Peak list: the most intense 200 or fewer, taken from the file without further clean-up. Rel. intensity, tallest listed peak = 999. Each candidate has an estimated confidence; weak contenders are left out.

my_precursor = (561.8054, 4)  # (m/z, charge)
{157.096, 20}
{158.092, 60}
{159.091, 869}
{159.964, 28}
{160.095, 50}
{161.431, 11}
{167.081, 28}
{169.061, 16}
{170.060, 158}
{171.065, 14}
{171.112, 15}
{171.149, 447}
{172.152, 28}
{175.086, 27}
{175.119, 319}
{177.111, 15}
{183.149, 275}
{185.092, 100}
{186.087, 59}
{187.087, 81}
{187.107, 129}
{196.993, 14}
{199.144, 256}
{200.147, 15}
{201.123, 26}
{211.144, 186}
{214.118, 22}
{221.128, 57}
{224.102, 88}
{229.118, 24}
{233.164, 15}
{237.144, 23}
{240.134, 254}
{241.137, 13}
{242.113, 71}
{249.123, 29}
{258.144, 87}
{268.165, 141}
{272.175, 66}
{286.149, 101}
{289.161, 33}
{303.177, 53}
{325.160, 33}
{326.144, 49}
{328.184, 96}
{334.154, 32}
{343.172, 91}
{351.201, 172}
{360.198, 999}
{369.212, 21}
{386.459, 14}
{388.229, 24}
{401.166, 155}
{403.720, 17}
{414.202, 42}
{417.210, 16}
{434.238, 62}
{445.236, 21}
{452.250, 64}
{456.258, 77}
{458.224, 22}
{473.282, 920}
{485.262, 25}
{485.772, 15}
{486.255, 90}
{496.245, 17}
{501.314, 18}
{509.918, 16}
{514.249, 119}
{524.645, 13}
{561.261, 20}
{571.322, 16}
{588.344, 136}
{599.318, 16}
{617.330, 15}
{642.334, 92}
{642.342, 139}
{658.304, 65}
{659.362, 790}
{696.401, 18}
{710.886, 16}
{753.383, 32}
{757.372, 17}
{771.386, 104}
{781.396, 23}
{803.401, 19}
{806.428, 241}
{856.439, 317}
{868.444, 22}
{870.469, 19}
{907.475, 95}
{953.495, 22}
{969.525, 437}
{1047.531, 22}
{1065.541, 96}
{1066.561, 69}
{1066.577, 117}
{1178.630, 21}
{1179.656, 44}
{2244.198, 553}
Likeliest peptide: VVEKPSTDLPLGTTFWLGQR
How sure: high
Modified residues: none
Molecular formula: C103H162N26O30
Theoretical neutral mass: 2243.1950 Da
Intensity explained: 80%
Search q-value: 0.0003
Source protein: Protein kinase C-binding protein NELL2 (NELL2, Q99435)
Location: 175-194
Residues whose order the peaks leave open: K4-D8, G12-T13
Fragment matches:
360.20 → y3
473.28 → y4
159.09 → W immonium
659.36 → y5
2244.20 → p
171.15 → a2
969.53 → b9
175.12 → y1
856.44 → b8
183.15 → int LP-CO
199.14 → b2
240.13 → int EK-H2O
806.43 → y6
211.14 → int LP
401.17 → int PSTD
268.17 → b5-H2O++
514.25 → int PSTDL
1066.58 → b10
286.15 → y2-NH3
185.09 → int PS
1065.54 → y9
328.18 → b3
907.48 → y7
642.33 → y5-NH3
343.17 → y3-NH3
258.14 → int EK
456.26 → y4-NH3
158.09 → y1-NH3
186.09 → int GQ
221.13 → int TF-CO
303.18 → y2
160.10 → W immonium isotope
1179.66 → b11
334.15 → int FW
249.12 → int TF
167.08 → int PS-H2O
172.15 → a2 isotope
201.12 → int VE-CO
485.26 → b9++
229.12 → int VE
237.14 → y4++
1047.53 → y9-H2O
369.21 → int PLGT
445.24 → y7-H2O++
1178.63 → y10
157.10 → int PS-CO
403.72 → y6++
710.89 → b14-H2O++
171.11 → int LG
617.33 → int PLGTTF
200.15 → b2 isotope
241.14 → int EK-H2O isotope

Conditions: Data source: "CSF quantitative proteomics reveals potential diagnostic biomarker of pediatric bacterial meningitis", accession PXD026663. The sample under study is from Homo sapiens. The proteins were cleaved with trypsin. Instrument | Q Exactive. Processing: isotope clusters collapsed and converted to charge 1; other peaks left as measured.